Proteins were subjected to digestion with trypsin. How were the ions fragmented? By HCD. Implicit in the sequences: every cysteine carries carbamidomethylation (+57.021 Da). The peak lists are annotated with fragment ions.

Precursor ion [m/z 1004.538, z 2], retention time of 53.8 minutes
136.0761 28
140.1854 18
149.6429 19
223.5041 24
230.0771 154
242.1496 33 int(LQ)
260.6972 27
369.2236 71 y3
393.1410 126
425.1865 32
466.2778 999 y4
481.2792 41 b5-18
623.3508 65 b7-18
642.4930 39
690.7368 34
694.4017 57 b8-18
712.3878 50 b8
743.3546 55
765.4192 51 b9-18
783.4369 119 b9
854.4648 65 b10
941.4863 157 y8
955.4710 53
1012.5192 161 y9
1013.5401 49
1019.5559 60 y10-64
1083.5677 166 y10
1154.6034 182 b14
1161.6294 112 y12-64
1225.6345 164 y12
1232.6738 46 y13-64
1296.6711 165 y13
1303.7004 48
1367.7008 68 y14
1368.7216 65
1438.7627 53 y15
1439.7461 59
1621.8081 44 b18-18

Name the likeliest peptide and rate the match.
1. SVLQAAAAAAAAASM[Oxidation]QLPPPR (99%)

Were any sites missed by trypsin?
None were missed.

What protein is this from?
TOX high mobility group box family member 4 (TOX4, O94842), residues 422 to 442.